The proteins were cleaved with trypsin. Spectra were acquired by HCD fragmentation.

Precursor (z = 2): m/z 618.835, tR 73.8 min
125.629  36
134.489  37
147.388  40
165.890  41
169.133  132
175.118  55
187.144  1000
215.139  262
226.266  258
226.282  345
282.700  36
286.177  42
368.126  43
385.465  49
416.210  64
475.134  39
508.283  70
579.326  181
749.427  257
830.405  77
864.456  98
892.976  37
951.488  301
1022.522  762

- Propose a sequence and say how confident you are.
  TIASDGIAGLYR, very strong

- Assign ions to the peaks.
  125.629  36 none
134.489  37 none
147.388  40 none
165.890  41 none
169.133  132 none
175.118  55 y1+
187.144  1000 a2+
215.139  262 b2+
226.266  258 none
226.282  345 none
282.700  36 none
286.177  42 b3+
368.126  43 none
385.465  49 none
416.210  64 none
475.134  39 none
508.283  70 y4+
579.326  181 y5+
749.427  257 y7+
830.405  77 none
864.456  98 y8+
892.976  37 none
951.488  301 y9+
1022.522  762 y10+

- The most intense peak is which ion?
  m/z 187.144 is a2+: the first 2 residues (TI), charge 1+, minus CO.

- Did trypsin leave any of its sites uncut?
  Missed cleavages: none.